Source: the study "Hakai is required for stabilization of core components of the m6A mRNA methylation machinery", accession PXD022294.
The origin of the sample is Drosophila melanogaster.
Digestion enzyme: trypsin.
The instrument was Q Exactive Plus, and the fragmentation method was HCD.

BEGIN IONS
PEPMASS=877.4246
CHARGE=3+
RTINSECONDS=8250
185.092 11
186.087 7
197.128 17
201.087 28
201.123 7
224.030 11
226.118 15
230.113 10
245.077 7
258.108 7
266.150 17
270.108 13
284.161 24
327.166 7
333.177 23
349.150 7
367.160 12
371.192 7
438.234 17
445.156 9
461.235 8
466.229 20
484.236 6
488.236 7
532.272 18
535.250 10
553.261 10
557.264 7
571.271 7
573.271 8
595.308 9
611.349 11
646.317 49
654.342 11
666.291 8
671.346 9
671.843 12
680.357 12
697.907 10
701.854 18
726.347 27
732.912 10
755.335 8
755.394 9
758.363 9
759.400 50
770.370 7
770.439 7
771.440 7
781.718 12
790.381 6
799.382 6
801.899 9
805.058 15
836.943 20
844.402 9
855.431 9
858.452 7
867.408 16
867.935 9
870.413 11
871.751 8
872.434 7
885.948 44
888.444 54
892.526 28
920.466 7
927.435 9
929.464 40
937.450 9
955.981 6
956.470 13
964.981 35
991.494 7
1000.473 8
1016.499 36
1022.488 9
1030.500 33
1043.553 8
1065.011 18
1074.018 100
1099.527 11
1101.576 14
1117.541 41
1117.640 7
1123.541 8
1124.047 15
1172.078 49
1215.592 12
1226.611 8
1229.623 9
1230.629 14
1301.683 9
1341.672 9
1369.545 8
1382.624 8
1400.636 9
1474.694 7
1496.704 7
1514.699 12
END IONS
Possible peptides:
  EASPVSMASPAKDELTQEINAQGEK, near certain
Mods: none
Theoretical neutral mass: 2629.2541 Da
Matched intensity: 67%
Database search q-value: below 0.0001
Precursor neutral mass: 2629.252 Da
Interpreted peaks:
y3: 333.177
y4: 461.235
y5: 532.272
y6: 646.317
y7: 759.400
y8: 888.444
y9: 1016.499
y10: 1117.541
y11: 1230.629
y13: 1474.694
y14++: 801.899
y16++: 885.948
y17++: 929.464
y18++: 964.981
y19++: 1030.500
y20++: 1074.018
y21++: 1123.541
y22++: 1172.078
y22+++: 781.718
y23++: 1215.592
b2: 201.087
b5: 484.236
b6: 571.271
b14: 1400.636
y10-H2O: 1099.527
y12-H2O: 1341.672
y17-H2O++: 920.466
y18-H2O++: 955.981
y18-NH3++: 956.470
y20-H2O++: 1065.011
b3-H2O: 270.108
b4-H2O: 367.160
b5-H2O: 466.229
b6-H2O: 553.261
b8-H2O: 755.335
b14-H2O: 1382.624
b15-NH3: 1496.704
b16-NH3++: 799.382
b18-H2O++: 927.435
precursor-NH3+++: 871.751
int SP: 185.092
int NA: 186.087
int PV: 197.128
int TQ: 230.113
int DE: 245.077
int QE: 258.108
int SPV-H2O: 266.150
int SPV: 284.161
int ASPA: 327.166
int QEI: 371.192
int PVSMAS: 573.271
int PAKDEL: 654.342
y21++ isotope: 1124.047